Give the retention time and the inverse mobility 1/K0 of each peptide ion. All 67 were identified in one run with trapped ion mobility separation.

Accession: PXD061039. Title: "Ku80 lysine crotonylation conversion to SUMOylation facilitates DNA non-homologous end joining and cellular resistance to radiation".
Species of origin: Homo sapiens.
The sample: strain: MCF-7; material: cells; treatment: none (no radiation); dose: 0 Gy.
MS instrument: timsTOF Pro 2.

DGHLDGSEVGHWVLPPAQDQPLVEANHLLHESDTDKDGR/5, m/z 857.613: 60.6 min, 1/K0 1.092
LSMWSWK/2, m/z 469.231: 46.8 min, 1/K0 0.770
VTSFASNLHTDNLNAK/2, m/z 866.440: 22.5 min, 1/K0 1.157
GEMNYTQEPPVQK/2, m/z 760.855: 15.1 min, 1/K0 1.008
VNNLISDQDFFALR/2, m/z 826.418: 67.2 min, 1/K0 1.081
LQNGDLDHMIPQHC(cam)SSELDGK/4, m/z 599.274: 29.2 min, 1/K0 0.900
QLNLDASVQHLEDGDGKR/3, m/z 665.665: 28.4 min, 1/K0 0.927
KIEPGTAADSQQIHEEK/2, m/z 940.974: 6.4 min, 1/K0 1.136
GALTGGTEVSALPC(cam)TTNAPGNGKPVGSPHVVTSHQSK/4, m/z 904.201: 27.0 min, 1/K0 1.070
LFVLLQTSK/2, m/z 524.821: 46.2 min, 1/K0 0.884
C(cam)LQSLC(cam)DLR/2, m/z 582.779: 26.9 min, 1/K0 0.916
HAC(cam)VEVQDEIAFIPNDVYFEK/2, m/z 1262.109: 65.7 min, 1/K0 1.317
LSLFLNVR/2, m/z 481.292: 52.7 min, 1/K0 0.843
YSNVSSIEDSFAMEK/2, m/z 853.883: 43.6 min, 1/K0 1.114
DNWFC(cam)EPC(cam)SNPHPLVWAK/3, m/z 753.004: 55.9 min, 1/K0 0.966
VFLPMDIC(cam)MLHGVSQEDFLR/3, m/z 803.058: 79.2 min, 1/K0 0.951
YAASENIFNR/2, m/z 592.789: 23.2 min, 1/K0 0.909
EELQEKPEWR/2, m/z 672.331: 12.3 min, 1/K0 0.978
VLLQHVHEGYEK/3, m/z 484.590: 7.9 min, 1/K0 0.808
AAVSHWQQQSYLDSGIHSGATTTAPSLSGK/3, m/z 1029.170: 33.4 min, 1/K0 1.112
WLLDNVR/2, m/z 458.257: 41.1 min, 1/K0 0.832
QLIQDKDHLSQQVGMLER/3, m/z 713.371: 31.4 min, 1/K0 0.945
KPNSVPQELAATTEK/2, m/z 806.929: 13.6 min, 1/K0 1.065
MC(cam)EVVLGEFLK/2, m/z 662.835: 62.3 min, 1/K0 0.957
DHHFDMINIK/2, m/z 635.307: 24.2 min, 1/K0 0.954
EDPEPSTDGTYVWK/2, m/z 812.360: 30.7 min, 1/K0 1.061
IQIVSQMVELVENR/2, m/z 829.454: 76.3 min, 1/K0 1.087
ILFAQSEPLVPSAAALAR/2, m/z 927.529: 67.0 min, 1/K0 1.152
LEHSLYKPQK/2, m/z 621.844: 4.5 min, 1/K0 0.929
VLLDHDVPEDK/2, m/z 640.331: 15.6 min, 1/K0 0.959
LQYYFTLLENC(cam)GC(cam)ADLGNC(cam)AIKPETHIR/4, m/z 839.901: 62.2 min, 1/K0 1.045
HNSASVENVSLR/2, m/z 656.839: 8.7 min, 1/K0 0.958
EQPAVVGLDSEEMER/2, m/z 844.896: 33.9 min, 1/K0 1.094
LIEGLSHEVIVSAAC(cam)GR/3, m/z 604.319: 40.4 min, 1/K0 0.917
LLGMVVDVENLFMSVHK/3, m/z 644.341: 83.3 min, 1/K0 0.892
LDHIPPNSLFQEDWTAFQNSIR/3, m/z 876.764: 77.1 min, 1/K0 0.989
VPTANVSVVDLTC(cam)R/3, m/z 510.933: 41.0 min, 1/K0 0.834
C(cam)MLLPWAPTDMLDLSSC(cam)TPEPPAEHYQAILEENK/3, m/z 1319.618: 82.6 min, 1/K0 1.229
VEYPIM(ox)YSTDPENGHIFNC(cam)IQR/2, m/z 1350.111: 49.4 min, 1/K0 1.330
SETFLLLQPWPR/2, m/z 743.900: 73.9 min, 1/K0 1.029
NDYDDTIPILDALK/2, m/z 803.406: 76.7 min, 1/K0 1.039
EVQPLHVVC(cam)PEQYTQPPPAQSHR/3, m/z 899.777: 31.3 min, 1/K0 1.011
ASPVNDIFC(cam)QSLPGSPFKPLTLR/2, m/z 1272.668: 74.3 min, 1/K0 1.349
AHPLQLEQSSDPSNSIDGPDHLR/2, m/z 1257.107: 26.8 min, 1/K0 1.302
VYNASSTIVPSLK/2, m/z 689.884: 35.2 min, 1/K0 1.026
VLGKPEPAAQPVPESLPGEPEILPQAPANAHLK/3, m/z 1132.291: 51.0 min, 1/K0 1.121
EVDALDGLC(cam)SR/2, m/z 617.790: 29.6 min, 1/K0 0.928
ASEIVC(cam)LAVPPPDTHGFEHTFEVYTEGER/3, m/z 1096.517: 67.3 min, 1/K0 1.100
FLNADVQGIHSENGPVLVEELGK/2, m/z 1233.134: 56.6 min, 1/K0 1.337
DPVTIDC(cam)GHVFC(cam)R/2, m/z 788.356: 30.2 min, 1/K0 1.063
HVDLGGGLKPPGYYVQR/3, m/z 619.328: 31.4 min, 1/K0 0.859
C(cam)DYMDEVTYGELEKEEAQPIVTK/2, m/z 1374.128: 53.8 min, 1/K0 1.349
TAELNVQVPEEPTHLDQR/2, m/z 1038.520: 35.9 min, 1/K0 1.192
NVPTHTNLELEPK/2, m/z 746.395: 17.2 min, 1/K0 1.023
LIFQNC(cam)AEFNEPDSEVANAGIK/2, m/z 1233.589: 55.3 min, 1/K0 1.285
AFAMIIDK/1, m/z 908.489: 34.6 min, 1/K0 1.158
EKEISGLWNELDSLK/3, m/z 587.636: 60.2 min, 1/K0 0.820
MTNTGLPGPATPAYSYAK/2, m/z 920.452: 34.7 min, 1/K0 1.128
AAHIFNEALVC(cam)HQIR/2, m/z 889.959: 26.2 min, 1/K0 1.152
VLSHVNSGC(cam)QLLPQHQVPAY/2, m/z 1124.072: 35.3 min, 1/K0 1.251
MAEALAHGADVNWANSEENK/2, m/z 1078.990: 28.9 min, 1/K0 1.254
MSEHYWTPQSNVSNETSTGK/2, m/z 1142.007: 20.4 min, 1/K0 1.226
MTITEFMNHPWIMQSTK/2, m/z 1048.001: 68.8 min, 1/K0 1.243
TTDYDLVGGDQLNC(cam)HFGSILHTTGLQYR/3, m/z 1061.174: 62.7 min, 1/K0 1.147
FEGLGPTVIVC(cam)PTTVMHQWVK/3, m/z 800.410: 74.3 min, 1/K0 0.982
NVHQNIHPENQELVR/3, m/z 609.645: 7.6 min, 1/K0 0.926
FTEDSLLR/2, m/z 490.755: 27.3 min, 1/K0 0.845